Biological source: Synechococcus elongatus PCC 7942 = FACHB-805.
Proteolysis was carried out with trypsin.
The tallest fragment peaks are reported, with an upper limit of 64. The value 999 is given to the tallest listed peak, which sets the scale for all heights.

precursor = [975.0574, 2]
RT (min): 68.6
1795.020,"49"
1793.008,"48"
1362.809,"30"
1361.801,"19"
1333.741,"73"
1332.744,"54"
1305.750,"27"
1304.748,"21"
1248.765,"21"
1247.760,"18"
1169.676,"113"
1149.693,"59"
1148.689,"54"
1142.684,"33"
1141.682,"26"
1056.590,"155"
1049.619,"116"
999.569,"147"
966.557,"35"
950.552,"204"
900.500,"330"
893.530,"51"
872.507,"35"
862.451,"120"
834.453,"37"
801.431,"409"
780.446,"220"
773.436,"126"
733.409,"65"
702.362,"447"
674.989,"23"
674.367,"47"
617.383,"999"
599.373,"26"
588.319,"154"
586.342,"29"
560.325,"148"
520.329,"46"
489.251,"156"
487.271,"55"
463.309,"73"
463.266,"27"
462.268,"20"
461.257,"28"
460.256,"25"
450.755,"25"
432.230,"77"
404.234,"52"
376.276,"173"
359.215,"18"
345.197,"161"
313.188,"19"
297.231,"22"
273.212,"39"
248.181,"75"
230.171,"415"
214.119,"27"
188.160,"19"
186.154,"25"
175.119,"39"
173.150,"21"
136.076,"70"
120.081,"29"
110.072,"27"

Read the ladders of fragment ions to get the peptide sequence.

The precursor at m/z 975.0574 with charge 2+ has a neutral mass of 1948.100 Da.

y series from the C-terminal end, starting value H2O + H+ (19.018):
y1 376.276: +357.258 = K(+229.16)
y2 463.309: +87.033 = S
y3 520.329: +57.020 = G
y4 617.383: +97.054 = P
y5 780.446: +163.063 = Y
y6 893.530: +113.084 = L/I
y7 950.552: +57.022 = G
y8 1049.619: +99.067 = V
y9 1148.689: +99.070 = V
y10 1247.760: +99.071 = V
y11 1361.801: +114.041 = N
Last y ion to whole peptide (MH+): 587.31 = an open gap

b series read N-terminus first; origin at a proton (1.007):
b1 345.197: +344.190 = D with the terminal +229.16
b2 432.230: +87.033 = S
b3 489.251: +57.021 = G
b4 588.319: +99.068 = V
b5 702.362: +114.043 = N
b6 801.431: +99.069 = V
b7 900.500: +99.069 = V
b8 999.569: +99.069 = V
b9 1056.590: +57.021 = G
b10 1169.676: +113.086 = L/I
b11 1332.744: +163.068 = Y

The peptide comes out as (tmt)-DSGVNVVVGLYPGSK(tmt), calculated mass 1948.104 Da. The masses do not tell L from I, so that choice is not read from the ladders.

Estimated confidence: firm, 99%
Explained peaks: 136.076 = Imm-Y; 214.119 = internal VN; 230.171 = cleaved tag; 313.188 = internal VNV; 345.197 = b1+; 376.276 = y1+; 404.234 = a2+; 432.230 = b2+; 461.257 = a3+; 463.309 = y2+; 489.251 = b3+; 520.329 = y3+; 560.325 = a4+; 588.319 = b4+; 599.373 = y4-H2O+; 617.383 = y4+; 674.367 = a5+; 702.362 = b5+; 773.436 = a6+; 780.446 = y5+; 801.431 = b6+; 872.507 = a7+; 893.530 = y6+; 900.500 = b7+; 950.552 = y7+; 999.569 = b8+; 1049.619 = y8+; 1056.590 = b9+; 1141.682 = a10+; 1142.684 = a10+ iso1; 1148.689 = y9+; 1149.693 = y9+ iso1; 1169.676 = b10+; 1247.760 = y10+; 1248.765 = y10+ iso1; 1304.748 = a11+; 1305.750 = a11+ iso1; 1332.744 = b11+; 1333.741 = b11+ iso1; 1361.801 = y11+; 1362.809 = y11+ iso1